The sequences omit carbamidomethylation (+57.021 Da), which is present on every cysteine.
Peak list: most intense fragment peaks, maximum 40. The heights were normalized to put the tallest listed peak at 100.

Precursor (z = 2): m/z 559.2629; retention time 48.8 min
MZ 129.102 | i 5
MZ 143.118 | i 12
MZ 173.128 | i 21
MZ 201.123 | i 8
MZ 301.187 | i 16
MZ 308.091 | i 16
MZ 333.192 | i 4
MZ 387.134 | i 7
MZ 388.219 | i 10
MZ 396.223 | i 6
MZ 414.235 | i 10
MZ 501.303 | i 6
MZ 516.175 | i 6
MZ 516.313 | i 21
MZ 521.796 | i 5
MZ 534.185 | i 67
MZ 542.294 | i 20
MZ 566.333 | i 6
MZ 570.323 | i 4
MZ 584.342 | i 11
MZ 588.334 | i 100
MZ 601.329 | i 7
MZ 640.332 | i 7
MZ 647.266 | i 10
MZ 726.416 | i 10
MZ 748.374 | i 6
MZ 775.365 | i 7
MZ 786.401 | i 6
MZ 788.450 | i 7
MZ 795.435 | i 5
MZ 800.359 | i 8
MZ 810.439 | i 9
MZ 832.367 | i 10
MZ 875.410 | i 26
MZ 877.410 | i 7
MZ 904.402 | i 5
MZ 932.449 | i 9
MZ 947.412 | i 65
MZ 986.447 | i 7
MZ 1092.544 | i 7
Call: AVGDKLPECE (very strong)
Modifications: only the fixed ones
Calculated monoisotopic mass: 1116.5121 Da
Matched intensity: 39%
Bonds covered: 5 of 9
Fragment ions: [(308.091, "y(2)+ +CE"), (534.185, "y(4)+ +PE"), (647.266, "y(5)+ +L"), (775.365, "y(6)+ +K"), (947.412, "y(8)+ +GD"), (584.342, "b(6)+"), (810.439, "b(8)+ +PE"), (516.175, "y(4)-H2O+"), (566.333, "b(6)-H2O+"), (143.118, "a(2)+"), (387.134, "internal-PEC"), (414.235, "internal-GDKL")]

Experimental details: Sample organism: Homo sapiens. Pilot study testing whether label-free phosphoproteome and total proteome profiling of small pre-treatment synovial biopsies from treatment-naive early rheumatoid arthritis patients can distinguish histological pathotypes and active kinase signalling. Eight biopsies were analysed, four of lymphoid and four of myeloid pathotype, and phosphosites were also correlated with clinical scores. Experimental condition: material: synovial tissue biopsy; clinical group: rheumatoid arthritis, lymphoid pathotype; treatment: none (treatment-naive); extract: total proteome. The proteins were cleaved with trypsin. Spectra were acquired on Q Exactive.